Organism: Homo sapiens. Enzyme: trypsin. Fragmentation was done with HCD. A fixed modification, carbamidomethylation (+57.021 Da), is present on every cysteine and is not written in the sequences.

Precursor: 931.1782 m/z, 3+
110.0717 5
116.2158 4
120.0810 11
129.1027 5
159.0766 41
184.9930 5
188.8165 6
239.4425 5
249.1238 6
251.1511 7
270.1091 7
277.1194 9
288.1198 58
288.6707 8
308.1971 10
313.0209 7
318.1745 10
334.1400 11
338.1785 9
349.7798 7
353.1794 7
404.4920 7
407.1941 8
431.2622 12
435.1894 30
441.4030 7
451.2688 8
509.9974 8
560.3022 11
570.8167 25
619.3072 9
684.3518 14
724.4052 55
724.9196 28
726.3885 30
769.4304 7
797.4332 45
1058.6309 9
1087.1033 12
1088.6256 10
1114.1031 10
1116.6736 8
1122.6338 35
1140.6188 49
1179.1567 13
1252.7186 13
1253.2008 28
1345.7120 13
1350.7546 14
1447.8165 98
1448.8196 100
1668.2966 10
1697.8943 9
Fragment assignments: 110.07 = imm H, 120.08 = imm F, 129.10 = y1-18, 159.08 = b2, 249.12 = int. EF-28, 251.15 = int. HL, 270.11 = b3-18, 277.12 = int. EF, 288.12 = b3, 308.20 = int. LPP, 318.17 = y3, 334.14 = int. GEF, 407.19 = a4, 431.26 = y4, 435.19 = b4, 451.27 = int. TVHL, 560.30 = y5, 570.82 = y10(2+), 619.31 = b6, 724.41 = y13(2+), 769.43 = y7-17, 1087.10 = y19(2+), 1114.10 = y20-17(2+), 1122.63 = y20(2+), 1140.62 = y10, 1179.16 = y21(2+), 1252.72 = y22(2+), 1345.71 = y24(2+), 1350.75 = y12, 1447.82 = y13, 1448.82 = y13 iso1
Candidates:
- TGEFLAFQTVHLPPLPEQLLELGNK	99%
PTMs: none
Chemical formula: C130H203N31O37
Calculated monoisotopic mass: 2790.4956 Da
Explained intensity: 72%
Bond coverage: 12 of 24
Protein: Outer kinetochore KNL1 complex subunit KNL1 (KNL1, Q8NG31)
Order not fixed by the main ion series: F7-L12, P14-L15, P16-L20, G23-K25